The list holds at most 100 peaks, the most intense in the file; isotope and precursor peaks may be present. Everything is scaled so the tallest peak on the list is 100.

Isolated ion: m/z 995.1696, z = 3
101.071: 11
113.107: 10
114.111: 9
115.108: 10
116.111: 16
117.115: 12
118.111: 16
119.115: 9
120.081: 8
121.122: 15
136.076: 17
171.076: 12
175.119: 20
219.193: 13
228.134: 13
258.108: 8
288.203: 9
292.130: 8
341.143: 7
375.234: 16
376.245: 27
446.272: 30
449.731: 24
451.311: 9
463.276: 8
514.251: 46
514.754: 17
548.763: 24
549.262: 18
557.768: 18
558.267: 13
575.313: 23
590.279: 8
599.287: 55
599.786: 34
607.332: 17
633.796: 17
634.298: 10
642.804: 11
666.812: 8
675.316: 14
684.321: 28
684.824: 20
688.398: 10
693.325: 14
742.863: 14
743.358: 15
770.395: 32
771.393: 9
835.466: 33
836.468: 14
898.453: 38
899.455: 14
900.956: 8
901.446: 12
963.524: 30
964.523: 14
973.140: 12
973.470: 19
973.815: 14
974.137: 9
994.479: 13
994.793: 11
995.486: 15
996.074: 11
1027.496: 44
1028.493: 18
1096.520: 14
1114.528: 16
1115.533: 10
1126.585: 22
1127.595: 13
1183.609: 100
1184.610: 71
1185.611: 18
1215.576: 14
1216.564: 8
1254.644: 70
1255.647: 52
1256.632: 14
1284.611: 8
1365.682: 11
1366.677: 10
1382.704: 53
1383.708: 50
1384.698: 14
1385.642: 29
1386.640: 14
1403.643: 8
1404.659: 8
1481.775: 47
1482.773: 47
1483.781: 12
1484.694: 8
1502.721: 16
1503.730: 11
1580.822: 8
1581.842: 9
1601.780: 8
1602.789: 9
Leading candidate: (itraq8)-ASGSYQESTSTVVQAGYQFLEASLR (near certain)
PTMs: an iTRAQ 8-plex tag on the N-terminus
Precursor mass error: -0.3 ppm
Explained intensity: 67%
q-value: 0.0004
From protein: Gamma-coat protein (PTTT1_LOCUS44945, A0A8J9T4H5)
Location: 263-287
Protein's organism: Phaeodactylum tricornutum
Ions assigned: 101.071: immonium Q, 113.107: reporter ion, 114.111: reporter ion, 115.108: reporter ion, 116.111: reporter ion, 117.115: reporter ion, 118.111: reporter ion, 119.115: reporter ion, 121.122: reporter ion, 136.076: immonium Y, 175.119: y1, 228.134: int VQ, 258.108: int QE, 288.203: y2, 292.130: int YQ, 375.234: y3, 376.245: b1, 446.272: y4, 463.276: b2, 575.313: y5, 607.332: b4, 688.398: y6, 770.395: b5, 771.393: b5 iso1, 835.466: y7, 836.468: y7 iso1, 898.453: b6, 899.455: b6 iso1, 963.524: y8, 964.523: y8 iso1, 1027.496: b7, 1028.493: b7 iso1, 1096.520: b8-H2O, 1114.528: b8, 1115.533: b8 iso1, 1126.585: y9, 1127.595: y9 iso1, 1183.609: y10, 1184.610: y10 iso1, 1185.611: y10 iso2, 1215.576: b9, 1254.644: y11, 1255.647: y11 iso1, 1284.611: b10-H2O, 1365.682: y12-NH3, 1366.677: y12-NH3 iso1, 1382.704: y12, 1383.708: y12 iso1, 1385.642: b11-H2O, 1386.640: b11-H2O iso1, 1403.643: b11, 1481.775: y13, 1482.773: y13 iso1, 1483.781: y13 iso2, 1502.721: b12, 1503.730: b12 iso1, 1580.822: y14, 1601.780: b13, 1602.789: b13 iso1

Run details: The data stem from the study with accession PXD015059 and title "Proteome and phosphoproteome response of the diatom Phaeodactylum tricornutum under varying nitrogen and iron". Organism: Phaeodactylum tricornutum. Proteolysis was carried out with trypsin. Acquisition was done on LTQ Orbitrap Velos.